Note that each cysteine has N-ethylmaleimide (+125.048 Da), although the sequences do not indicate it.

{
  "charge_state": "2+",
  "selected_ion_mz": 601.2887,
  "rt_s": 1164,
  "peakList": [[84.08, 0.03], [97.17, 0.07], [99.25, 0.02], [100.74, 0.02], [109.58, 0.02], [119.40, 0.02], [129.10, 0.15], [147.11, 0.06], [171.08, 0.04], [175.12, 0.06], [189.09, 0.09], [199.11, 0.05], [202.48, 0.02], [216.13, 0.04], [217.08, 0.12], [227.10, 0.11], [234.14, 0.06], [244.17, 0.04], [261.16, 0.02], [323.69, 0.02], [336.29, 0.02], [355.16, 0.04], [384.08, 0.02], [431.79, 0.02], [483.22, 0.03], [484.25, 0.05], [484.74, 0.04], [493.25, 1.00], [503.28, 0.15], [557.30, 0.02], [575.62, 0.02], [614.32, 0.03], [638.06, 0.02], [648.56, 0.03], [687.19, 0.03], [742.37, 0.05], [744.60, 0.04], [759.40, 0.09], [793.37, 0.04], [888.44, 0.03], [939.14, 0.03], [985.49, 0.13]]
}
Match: TDPEQQPTASK 99%
Theoretical neutral mass: 1200.5622 Da; Mass error: +0.5 ppm; Intensity explained: 78%; Taxon: Drosophila melanogaster; Precursor neutral mass: 1200.563 Da; Order taken from the database: T1-D2, P7-A9
Peak identities:
| m/z | ion |
|---|---|
| 493.25 | y9 2+ |
| 503.28 | y5 |
| 129.10 | y1-H2O |
| 985.49 | y9 |
| 217.08 | b2 |
| 227.10 | internal-PE |
| 759.40 | y7 |
| 189.09 | a2 |
| 147.11 | y1 |
| 234.14 | y2 |
| 199.11 | internal-PT |
| 742.37 | y7-NH3 |
| 484.25 | y9-H2O 2+ |
| 355.16 | internal-PEQ |
| 484.74 | y9-NH3 2+ |
| 216.13 | y2-H2O |
| 614.32 | y6-NH3 |
| 888.44 | y8 |
| 84.08 | K-NH3 immonium |
| 483.22 | internal-PEQQ |

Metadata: Sample species: Drosophila melanogaster. Sample conditions: strain: S2R+; material: cells; genotype: control knockdown (lacZ dsRNA). The protease used was trypsin. Instrument and fragmentation method: Q Exactive Plus, HCD.